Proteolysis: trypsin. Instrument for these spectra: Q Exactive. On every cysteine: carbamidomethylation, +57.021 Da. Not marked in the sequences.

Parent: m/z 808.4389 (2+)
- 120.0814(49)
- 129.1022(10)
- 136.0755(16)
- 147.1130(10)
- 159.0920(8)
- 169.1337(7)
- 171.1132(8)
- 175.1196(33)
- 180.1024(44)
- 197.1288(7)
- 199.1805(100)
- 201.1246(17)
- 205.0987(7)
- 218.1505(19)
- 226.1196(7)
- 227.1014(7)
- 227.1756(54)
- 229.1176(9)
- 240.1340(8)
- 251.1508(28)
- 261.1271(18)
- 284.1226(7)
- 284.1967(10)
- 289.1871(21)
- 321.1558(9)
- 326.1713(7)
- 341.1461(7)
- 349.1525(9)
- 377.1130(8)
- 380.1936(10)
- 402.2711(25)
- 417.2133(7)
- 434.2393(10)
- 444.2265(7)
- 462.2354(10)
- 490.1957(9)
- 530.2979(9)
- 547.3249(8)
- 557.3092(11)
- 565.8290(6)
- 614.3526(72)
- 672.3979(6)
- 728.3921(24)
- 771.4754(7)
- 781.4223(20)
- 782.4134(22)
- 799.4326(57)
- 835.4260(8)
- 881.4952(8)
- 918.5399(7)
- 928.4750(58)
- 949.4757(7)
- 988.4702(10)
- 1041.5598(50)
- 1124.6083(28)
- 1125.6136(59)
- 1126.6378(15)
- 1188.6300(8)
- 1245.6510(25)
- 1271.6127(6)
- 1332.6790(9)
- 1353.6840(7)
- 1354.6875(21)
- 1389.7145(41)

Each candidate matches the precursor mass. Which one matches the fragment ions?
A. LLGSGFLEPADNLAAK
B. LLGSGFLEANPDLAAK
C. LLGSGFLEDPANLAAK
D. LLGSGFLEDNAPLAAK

B, i.e. LLGSGFLEANPDLAAK. The b and y ion matches total 13 for A, 15 for B, 13 for C and 13 for D.

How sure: 99%
Explained peaks:
- y1, 147.1130
- y2, 218.1505
- y3, 289.1871
- y4, 402.2711
- y6, 614.3526
- y7, 728.3921
- y8, 799.4326
- y9, 928.4750
- y10, 1041.5598
- y11, 1188.6300
- y12, 1245.6510
- y13, 1332.6790
- y14, 1389.7145
- b2, 227.1756
- b3, 284.1967
- y1-H2O, 129.1022
- y2-NH3, 201.1246
- y8-H2O, 781.4223
- b6-H2O, 557.3092
- a2, 199.1805
- int. LG, 171.1132
- int. GF, 205.0987
- int. DL, 229.1176
- int. PDL, 326.1713
- int. GSGF, 349.1525
- imm F, 120.0814